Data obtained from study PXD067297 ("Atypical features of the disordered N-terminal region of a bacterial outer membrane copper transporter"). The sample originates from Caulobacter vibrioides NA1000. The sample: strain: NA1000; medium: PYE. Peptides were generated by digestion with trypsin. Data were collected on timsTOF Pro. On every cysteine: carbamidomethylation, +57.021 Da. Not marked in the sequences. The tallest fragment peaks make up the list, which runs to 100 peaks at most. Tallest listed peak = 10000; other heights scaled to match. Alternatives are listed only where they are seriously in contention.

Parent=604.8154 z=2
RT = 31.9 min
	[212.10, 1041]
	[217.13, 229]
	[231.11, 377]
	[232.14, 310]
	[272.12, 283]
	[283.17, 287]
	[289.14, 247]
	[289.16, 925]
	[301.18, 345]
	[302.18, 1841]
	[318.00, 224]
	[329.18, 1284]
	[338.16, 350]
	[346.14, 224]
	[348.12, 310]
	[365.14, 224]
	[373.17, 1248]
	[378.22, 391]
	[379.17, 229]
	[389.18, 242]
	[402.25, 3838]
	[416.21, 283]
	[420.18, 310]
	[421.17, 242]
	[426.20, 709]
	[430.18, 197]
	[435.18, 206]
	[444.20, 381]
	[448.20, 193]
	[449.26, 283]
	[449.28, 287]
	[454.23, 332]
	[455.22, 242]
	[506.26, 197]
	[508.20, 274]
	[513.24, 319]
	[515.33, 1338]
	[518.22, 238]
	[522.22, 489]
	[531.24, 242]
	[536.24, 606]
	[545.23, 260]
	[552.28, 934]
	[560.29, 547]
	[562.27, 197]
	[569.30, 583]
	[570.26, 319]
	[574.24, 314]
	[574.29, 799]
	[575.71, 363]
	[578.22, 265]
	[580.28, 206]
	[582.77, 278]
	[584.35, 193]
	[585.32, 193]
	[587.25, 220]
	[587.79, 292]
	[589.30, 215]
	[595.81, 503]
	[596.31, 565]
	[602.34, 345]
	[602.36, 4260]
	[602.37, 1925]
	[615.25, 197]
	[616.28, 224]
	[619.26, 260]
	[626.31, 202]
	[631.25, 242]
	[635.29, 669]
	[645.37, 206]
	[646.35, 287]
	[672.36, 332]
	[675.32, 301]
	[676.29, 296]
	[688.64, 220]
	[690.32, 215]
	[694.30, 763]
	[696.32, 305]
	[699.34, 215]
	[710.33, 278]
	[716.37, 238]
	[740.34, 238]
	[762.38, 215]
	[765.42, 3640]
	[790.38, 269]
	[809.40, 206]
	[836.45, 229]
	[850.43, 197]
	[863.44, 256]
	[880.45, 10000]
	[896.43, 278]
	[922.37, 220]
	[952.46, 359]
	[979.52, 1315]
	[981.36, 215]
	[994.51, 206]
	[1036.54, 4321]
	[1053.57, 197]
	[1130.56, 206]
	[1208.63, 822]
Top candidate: ATGVDYSILGGR, confident
Formula: C52H85N15O18; Mass error: -2.9 ppm; Cleavages seen: 10 of 11; From protein: Methionine import ATP-binding protein MetN (metN, Q9A502); Position in protein: 277-288; Species: Caulobacter vibrioides; Neutral mass: 1207.616 Da; Order not fixed by the main ion series: G11-R12
Fragment assignments: y8 (880.45); y10 (1036.54); y6 (602.36); y4 (402.25); y7 (765.42); y5 (515.33); y9 (979.52); internal-TGVD (373.17); b3-H2O (212.10); y3 (289.16); p (1208.63); b7 (694.30); b5-H2O (426.20); y11(2+) (569.30); p-H2O(2+) iso1 (596.31); y11-H2O(2+) (560.29); p-H2O(2+) (595.81); y2 (232.14); b7-H2O (676.29); internal-GVD (272.12); internal-GVDY (435.18); y6-H2O (584.35)